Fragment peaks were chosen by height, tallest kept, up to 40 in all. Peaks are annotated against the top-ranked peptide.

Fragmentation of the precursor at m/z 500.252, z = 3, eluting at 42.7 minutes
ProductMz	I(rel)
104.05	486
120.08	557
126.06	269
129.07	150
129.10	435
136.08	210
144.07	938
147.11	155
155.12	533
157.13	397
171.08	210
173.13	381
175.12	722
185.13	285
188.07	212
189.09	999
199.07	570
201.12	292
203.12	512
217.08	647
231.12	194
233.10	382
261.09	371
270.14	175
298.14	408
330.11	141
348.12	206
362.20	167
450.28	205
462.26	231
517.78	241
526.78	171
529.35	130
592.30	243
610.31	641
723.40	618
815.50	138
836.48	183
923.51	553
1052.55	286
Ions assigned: 175.12 -> y1 +R, 450.28 -> y3 +FK, 610.31 -> y4 +C(cam), 723.40 -> y5 +L, 362.20 -> y5²⁺, 836.48 -> y6 +L, 923.51 -> y7 +S, 462.26 -> y7²⁺, 1052.55 -> y8 +E, 526.78 -> y8²⁺, 592.30 -> y9²⁺ +M, 217.08 -> b2 +DT, 517.78 -> y8-H2O²⁺, 199.07 -> b2-H2O, 298.14 -> b3-H2O, 189.09 -> a2, 173.13 -> internal TV-CO, 201.12 -> internal TV, 203.12 -> internal VM-CO, 231.12 -> internal VM, 233.10 -> internal ME-CO, 261.09 -> internal ME, 330.11 -> internal MES-H2O, 348.12 -> internal MES, 104.05 -> imm(M), 120.08 -> imm(F)
Assignment: DTVMESLLC(cam)FKR
Reliability: 99%
Calculated mass: 1497.7320 Da
Bond coverage: 9 of 11
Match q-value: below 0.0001
Taxon: Aliivibrio salmonicida
Residues the ladder does not order: D1-T2, F10-K11

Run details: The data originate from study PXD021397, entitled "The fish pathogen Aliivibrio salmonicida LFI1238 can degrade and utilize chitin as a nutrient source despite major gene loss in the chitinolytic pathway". Species: Aliivibrio salmonicida LFI1238. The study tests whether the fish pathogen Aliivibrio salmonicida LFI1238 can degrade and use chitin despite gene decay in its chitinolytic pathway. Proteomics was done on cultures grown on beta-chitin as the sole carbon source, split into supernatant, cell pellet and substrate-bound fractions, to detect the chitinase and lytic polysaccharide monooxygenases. Proteolytic enzyme: trypsin. MS2 spectra: HCD, acquired on Q Exactive.